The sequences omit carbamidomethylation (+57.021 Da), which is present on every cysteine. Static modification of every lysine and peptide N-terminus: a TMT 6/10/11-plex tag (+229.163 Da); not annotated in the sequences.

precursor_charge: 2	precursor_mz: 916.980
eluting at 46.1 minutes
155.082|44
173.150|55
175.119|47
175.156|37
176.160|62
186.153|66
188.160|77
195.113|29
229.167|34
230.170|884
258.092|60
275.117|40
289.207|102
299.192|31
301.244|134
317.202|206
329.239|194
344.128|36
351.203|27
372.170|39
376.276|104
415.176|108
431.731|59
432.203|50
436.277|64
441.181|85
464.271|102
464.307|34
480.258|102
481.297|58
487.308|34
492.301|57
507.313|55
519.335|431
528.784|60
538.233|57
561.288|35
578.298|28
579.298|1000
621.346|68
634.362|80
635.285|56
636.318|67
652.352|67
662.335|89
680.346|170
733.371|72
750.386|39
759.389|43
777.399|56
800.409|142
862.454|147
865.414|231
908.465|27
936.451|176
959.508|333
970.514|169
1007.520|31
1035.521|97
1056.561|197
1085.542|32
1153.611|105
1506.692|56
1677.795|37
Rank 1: SFDTPPPPMDE(+14.02)K
Confidence in the match: 0.90
Modified residues: methylation on E11 | Monoisotopic mass: 1831.9432 Da | Backbone bonds with an ion: 10 of 11 | Protein: Phosphoglycerate mutase 2 (Pgam2, O70250) | Protein positions: 118-129 | Protein's organism: Mus musculus | Neutral mass: 1831.945 Da
Labelled peaks:
int(PP): 195.11
cleaved tag: 230.17
a1: 289.21
b1: 317.20
int(PMD): 344.13
y1: 376.28
a2: 436.28
int(PPMD): 441.18
b2: 464.27
y6++: 480.26
y2: 519.34
y7++: 528.78
int(PPPMD): 538.23
b3-H2O: 561.29
b3: 579.30
y3: 634.36
int(PPPPMD): 635.29
a4: 652.35
b4-H2O: 662.34
b4: 680.35
b5-H2O: 759.39
b5: 777.40
y5: 862.45
precursor-NH3++: 908.47
y6: 959.51
y7: 1056.56
y8: 1153.61

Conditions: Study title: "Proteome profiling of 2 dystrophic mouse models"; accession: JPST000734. The sample analysed here came from Mus musculus. Enzyme used for proteolysis: trypsin. Acquisition: HCD on Q Exactive.